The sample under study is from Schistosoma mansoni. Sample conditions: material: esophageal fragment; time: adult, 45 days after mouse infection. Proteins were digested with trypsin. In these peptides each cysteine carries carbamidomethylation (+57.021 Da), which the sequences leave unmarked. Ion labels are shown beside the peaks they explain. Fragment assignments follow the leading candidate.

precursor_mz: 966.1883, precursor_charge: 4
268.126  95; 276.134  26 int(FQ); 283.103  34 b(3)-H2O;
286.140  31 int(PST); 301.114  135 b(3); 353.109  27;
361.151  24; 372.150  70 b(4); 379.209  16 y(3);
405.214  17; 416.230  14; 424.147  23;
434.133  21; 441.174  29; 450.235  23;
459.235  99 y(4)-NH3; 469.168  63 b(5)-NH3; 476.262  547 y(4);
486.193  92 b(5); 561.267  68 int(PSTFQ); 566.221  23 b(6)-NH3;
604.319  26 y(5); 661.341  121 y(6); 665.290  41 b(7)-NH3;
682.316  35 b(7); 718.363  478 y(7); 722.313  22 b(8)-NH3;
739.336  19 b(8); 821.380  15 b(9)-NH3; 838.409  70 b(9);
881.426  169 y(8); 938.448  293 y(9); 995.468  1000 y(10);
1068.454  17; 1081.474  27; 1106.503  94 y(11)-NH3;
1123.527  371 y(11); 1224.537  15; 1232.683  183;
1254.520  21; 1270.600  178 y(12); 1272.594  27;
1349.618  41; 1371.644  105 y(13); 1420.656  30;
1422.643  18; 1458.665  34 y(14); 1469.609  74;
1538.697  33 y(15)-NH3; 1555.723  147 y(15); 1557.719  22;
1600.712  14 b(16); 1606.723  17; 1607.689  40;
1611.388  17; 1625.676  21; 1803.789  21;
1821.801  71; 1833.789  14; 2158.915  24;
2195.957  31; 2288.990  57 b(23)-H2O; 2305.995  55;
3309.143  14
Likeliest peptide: DGQANPVGVGSDHHTQYAAGESQPSTFQGGYGGQPGFR [secure, 99%]
PTMs: none | Source protein: Calcium channel flower (A0A3Q0KIV7) | Location: 126-163 | Protein's organism: Schistosoma mansoni